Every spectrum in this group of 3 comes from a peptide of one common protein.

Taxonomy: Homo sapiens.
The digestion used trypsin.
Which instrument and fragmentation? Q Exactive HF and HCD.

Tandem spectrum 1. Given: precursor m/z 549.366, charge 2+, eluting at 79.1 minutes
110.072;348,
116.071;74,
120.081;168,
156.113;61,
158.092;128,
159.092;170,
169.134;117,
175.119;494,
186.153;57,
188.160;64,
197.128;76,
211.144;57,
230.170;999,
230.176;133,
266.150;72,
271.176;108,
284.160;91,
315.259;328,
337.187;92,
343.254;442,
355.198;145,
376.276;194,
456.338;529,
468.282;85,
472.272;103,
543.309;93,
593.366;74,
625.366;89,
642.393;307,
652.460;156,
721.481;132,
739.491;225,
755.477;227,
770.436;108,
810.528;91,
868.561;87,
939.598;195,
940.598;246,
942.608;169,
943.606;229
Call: [TMT6plex]-ILPVSAIR
Confidence: 0.99
Annotation: 158.092 (y1-17), 169.134 (int. PV-28), 175.119 (y1), 197.128 (int. PV), 211.144 (int. LP), 230.170 (whole tag), 266.150 (int. PVS-18), 271.176 (y2-17), 284.160 (int. PVS), 315.259 (a1), 343.254 (b1), 355.198 (int. PVSA), 456.338 (b2), 468.282 (int. PVSAI), 625.366 (y6-17), 642.393 (y6), 652.460 (b4), 721.481 (b5-18), 739.491 (b5), 755.477 (y7), 810.528 (b6)

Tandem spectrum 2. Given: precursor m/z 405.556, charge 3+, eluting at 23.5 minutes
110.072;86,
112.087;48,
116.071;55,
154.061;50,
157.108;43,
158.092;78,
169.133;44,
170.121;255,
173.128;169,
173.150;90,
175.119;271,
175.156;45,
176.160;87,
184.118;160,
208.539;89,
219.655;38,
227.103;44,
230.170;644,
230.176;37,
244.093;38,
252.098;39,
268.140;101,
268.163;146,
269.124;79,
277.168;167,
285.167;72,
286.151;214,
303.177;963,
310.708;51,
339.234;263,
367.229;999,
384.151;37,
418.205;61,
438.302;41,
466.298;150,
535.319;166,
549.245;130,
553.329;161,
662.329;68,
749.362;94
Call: [TMT6plex]-HVSLMDQR
Confidence: 0.99
Annotation: 110.072 (H immonium), 112.087 (R-17 immonium), 157.108 (y1-18), 158.092 (y1-17), 175.119 (y1), 184.118 (b1^2), 230.170 (whole tag), 244.093 (int. DQ), 268.163 (b3-18^2), 277.168 (b3^2), 285.167 (y2-18), 286.151 (y2-17), 303.177 (y2), 339.234 (a1), 367.229 (b1), 418.205 (y3), 438.302 (a2), 466.298 (b2), 535.319 (b3-18), 549.245 (y4), 553.329 (b3), 662.329 (y5), 749.362 (y6)

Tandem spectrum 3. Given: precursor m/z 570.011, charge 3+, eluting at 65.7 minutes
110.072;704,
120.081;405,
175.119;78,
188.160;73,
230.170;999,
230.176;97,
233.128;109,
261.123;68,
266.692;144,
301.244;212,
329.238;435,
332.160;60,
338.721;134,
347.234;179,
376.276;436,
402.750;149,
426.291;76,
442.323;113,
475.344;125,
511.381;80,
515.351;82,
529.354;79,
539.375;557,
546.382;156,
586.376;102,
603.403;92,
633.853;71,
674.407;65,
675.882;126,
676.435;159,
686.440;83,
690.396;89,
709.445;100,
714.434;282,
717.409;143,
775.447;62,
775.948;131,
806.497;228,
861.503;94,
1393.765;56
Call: [TMT6plex]-VISGQFLSDRK[TMT6plex]
Confidence: 0.99
Annotation: 120.081 (F immonium), 230.170 (whole tag), 266.692 (y2^2), 301.244 (a1), 329.238 (b1), 376.276 (y1), 442.323 (b2), 515.351 (y2-17), 529.354 (b3), 586.376 (b4), 633.853 (y9^2), 686.440 (a5), 690.396 (y10^2), 714.434 (b5), 717.409 (y4-17), 861.503 (b6)
Another precursor seems to contribute: [TMT6plex]-VPLHQVPYAVK[TMT6plex] [z=3] - 426.291 (b2), 475.344 (y2), 539.375 (b3), 546.382 (y3), 676.435 (b4), 709.445 (y4), 806.497 (y5)

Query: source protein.
1-phosphatidylinositol 4,5-bisphosphate phosphodiesterase beta-3 (PLCB3, Q01970).

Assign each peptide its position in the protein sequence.
VISGQFLSDRK (732-742), ILPVSAIR (810-817), HVSLMDQR (865-872).

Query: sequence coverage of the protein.
27 out of 1234 residues (2%).